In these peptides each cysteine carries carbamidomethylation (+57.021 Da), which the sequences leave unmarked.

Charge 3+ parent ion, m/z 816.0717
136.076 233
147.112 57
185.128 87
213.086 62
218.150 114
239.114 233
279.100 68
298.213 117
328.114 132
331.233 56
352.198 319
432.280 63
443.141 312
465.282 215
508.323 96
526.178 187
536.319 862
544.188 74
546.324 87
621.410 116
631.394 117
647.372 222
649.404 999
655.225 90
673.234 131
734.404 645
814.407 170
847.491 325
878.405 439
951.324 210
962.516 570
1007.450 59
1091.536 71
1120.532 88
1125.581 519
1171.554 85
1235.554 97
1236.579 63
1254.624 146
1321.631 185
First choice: THLLAIPDDDTEYDLSTNTLAK
Confidence: confident, 99%
Close rivals: none
Theoretical neutral mass: 2445.1911 Da
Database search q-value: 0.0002
Organism: Trichoplusia ni
Precursor neutral mass: 2445.193 Da
Order not shown by the fragments: T1-H2, P7-D10
Labelled peaks:
136.076 233 imm. Y
147.112 57 y1
185.128 87 int(LA)
213.086 62 int(PD)
218.150 114 y2
239.114 233 b2
279.100 68 int(YD)
298.213 117 int(LLA)
328.114 132 int(PDD)
331.233 56 y3
352.198 319 b3
432.280 63 y4
443.141 312 int(PDDD)
465.282 215 b4
508.323 96 a5
526.178 187 ?
536.319 862 b5
544.188 74 int(PDDDT)
546.324 87 y5
621.410 116 a6
631.394 117 b6-H2O
647.372 222 y6
649.404 999 b6
655.225 90 ?
673.234 131 int(PDDDTE)
734.404 645 y7
814.407 170 ?
847.491 325 y8
878.405 439 ?
951.324 210 ?
962.516 570 y9
1007.450 59 ?
1091.536 71 b10
1120.532 88 ?
1125.581 519 y10
1171.554 85 ?
1235.554 97 ?
1236.579 63 ?
1254.624 146 y11
1321.631 185 b12

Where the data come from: Species in the dataset: Spodoptera frugiperda and Trichoplusia ni. Sample details: strain: High Five; material: cells; extract: tryptic peptides, high pH reversed-phase prefractionated; method: MaxQuant Andromeda peak list, HCD FTMS. Enzymatic digestion was performed using trypsin. These are deconvoluted peaks, so an ion of higher charge, the precursor included, can appear at its 1+ m/z.